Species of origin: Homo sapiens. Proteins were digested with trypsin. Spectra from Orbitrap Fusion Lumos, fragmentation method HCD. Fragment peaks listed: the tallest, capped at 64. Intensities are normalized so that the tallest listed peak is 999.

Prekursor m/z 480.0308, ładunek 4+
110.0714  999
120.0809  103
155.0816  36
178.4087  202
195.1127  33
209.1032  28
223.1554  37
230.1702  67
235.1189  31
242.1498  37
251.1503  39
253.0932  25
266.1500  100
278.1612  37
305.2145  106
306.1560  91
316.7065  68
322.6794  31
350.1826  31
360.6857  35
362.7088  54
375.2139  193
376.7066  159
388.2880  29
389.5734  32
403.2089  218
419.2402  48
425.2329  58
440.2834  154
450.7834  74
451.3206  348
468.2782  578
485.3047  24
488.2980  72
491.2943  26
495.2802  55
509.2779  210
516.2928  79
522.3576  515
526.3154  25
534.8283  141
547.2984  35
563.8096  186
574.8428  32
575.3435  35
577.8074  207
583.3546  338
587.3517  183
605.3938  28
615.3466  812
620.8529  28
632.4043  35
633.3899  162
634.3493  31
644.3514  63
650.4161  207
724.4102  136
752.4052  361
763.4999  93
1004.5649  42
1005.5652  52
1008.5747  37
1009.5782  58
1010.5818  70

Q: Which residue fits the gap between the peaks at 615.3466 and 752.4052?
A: The two peaks differ by 137.0586; this matches histidine (H), residue mass 137.0589.

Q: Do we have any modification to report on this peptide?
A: Modified: yes (a TMTpro tag on the N-terminus and a TMTpro tag on K11).

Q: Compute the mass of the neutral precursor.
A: The expression (m/z − 1.00728) × 4 evaluates to 1916.094 Da.

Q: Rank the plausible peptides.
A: {"[+304.2071]-YFHPPAHLQAK[+304.2071]": "99%"}

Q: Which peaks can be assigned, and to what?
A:
y1 451.3206
y2 522.3576
y3 650.4161
y4 763.4999
y5++ 450.7834
y7++ 534.8283
y8++ 583.3546
b1 468.2782
b2 615.3466
b3 752.4052
b3++ 376.7066
b4++ 425.2329
b6++ 509.2779
b7++ 577.8074
b8++ 634.3493
y3-H2O 632.4043
y3-NH3 633.3899
y7-NH3++ 526.3154
y8-NH3++ 574.8428
a1 440.2834
a2 587.3517
a3 724.4102
int. PP 195.1127
int. AH 209.1032
int. HL-CO 223.1554
int. HP 235.1189
int. LQ 242.1498
int. HL 251.1503
int. PPA 266.1500
int. PAH 306.1560
int. HPPA 403.2089
int. PAHL 419.2402
int. PPAHL 516.2928
int. PAHLQ 547.2984
int. PPAHLQ 644.3514
imm. H 110.0714
imm. F 120.0809
tag ion 305.2145
y8-NH3++ M+1 575.3435

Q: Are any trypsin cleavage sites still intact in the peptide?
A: No missed sites.

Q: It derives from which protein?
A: Muscleblind-like protein 1 (MBNL1, Q9NR56), residues 236 to 246; it is shared, with other genes numbering 1.